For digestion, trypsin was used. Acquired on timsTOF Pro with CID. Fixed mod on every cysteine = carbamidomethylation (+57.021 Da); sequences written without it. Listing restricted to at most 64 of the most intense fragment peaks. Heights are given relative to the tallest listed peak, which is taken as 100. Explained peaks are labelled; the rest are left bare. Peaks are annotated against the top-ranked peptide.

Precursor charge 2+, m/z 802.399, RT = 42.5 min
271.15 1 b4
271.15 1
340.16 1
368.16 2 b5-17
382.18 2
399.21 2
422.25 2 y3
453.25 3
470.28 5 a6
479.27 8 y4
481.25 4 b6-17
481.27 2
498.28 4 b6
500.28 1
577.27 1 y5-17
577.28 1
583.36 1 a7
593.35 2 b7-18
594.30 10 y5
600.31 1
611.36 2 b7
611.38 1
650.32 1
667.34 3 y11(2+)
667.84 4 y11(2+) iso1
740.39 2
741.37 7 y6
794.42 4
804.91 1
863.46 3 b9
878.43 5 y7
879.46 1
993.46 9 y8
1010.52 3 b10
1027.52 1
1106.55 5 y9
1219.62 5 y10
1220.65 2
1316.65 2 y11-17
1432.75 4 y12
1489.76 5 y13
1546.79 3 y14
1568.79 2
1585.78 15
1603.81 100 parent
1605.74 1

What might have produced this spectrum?
  GGGVNLIDHFN(deam)GQFK (confident)